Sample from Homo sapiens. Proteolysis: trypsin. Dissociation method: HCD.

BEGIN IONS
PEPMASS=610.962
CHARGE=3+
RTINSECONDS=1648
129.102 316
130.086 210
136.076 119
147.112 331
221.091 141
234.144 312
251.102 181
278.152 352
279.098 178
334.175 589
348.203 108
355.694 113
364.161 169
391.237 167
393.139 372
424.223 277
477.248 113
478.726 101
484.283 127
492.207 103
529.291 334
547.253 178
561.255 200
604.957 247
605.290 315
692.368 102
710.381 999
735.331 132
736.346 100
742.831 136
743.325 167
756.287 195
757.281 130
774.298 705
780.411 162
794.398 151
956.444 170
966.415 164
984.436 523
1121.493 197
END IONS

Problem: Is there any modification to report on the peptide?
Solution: No, none.

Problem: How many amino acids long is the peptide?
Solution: Residue count: 16.

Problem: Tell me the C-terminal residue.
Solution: K, lysine.

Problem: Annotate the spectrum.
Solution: 147.112 [y1 +K]; 234.144 [y2 +S]; 484.283 [y4 +HL]; 710.381 [y6 +PE]; 355.694 [y6²⁺]; 424.223 [y7²⁺ +H]; 529.291 [y9²⁺ +PL]; 794.398 [y14²⁺]; 774.298 [b7]; 984.436 [b9 +PL]; 1121.493 [b10 +H]; 561.255 [b10²⁺]; 742.831 [b13²⁺ +PEH]; 129.102 [y1-H2O]; 130.086 [y1-NH3]; 692.368 [y6-H2O]; 756.287 [b7-H2O]; 956.444 [a9]; 604.957 [precursor-H2O³⁺]; 605.290 [precursor-NH3³⁺]; 348.203 [int. PLH]; 364.161 [int. HPE]

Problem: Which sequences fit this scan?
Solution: ENGSDRDPLHPEHLSK
Confidence: near certain
Could also be: none close

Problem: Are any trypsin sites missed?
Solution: Missed cleavages: 1; C-terminal to R6.

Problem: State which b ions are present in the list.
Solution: b7, b9, b10 and b13.